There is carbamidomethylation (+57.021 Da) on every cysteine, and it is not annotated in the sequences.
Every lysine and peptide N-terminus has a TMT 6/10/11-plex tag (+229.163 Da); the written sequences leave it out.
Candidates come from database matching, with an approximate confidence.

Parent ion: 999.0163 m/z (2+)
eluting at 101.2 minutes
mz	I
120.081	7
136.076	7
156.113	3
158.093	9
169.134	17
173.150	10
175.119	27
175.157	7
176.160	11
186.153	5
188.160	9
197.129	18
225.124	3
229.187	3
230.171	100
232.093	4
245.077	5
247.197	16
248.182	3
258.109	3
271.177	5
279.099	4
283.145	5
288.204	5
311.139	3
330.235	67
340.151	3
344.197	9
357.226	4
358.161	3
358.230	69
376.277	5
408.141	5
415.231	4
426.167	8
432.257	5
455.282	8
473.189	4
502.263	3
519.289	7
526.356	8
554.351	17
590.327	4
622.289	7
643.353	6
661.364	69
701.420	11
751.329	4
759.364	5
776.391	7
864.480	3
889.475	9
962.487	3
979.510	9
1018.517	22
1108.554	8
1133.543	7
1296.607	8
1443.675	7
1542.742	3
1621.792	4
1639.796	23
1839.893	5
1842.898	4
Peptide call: QPVFYDELDAASGSLR (confidence 99%)
Modifications: only the fixed ones; Calculated mass: 1996.0105 Da; Precursor error: +3.8 ppm; Intensity explained: 89%; Bonds covered: 14 of 15; Taxon: Mus musculus; Neutral mass: 1996.018 Da; Order taken from the database: G13-S14
Annotation: 175.119: y1; 288.204: y2; 432.257: y4; 519.289: y5; 590.327: y6; 661.364: y7; 776.391: y8; 889.475: y9; 1018.517: y10; 1133.543: y11; 1296.607: y12; 1443.675: y13; 1542.742: y14; 1639.796: y15; 358.230: b1; 455.282: b2; 554.351: b3; 701.420: b4; 864.480: b5; 979.510: b6; 1108.554: b7; 158.093: y1-NH3; 271.177: y2-NH3; 357.226: y3-H2O; 415.231: y4-NH3; 502.263: y5-NH3; 643.353: y7-H2O; 759.364: y8-NH3; 1621.792: y15-H2O; 962.487: b6-NH3; 330.235: a1; 526.356: a3; 169.134: internal-PV-CO; 197.129: internal-PV; 232.093: internal-SGS; 245.077: internal-DE; 258.109: internal-DAA; 279.099: internal-YD; 283.145: internal-FY-CO; 311.139: internal-FY; 340.151: internal-DEL-H2O; 344.197: internal-PVF; 358.161: internal-DEL; 408.141: internal-YDE; 426.167: internal-FYD; 473.189: internal-DELD; 622.289: internal-PVFYD; 751.329: internal-PVFYDE; 120.081: imm(F); 136.076: imm(Y); 230.171: whole tag

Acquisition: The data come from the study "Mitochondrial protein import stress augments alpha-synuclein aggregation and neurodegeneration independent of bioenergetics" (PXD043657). Organism: Mus musculus. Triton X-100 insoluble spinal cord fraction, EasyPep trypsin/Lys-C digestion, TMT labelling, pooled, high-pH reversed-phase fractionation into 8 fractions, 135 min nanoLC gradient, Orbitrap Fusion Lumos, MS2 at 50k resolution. Experimental condition: material: spinal cord, Triton X-100 insoluble fraction; extract: 0.5% Triton X-100 insoluble fraction. The protease used was trypsin. Spectra were acquired on Orbitrap Fusion Lumos.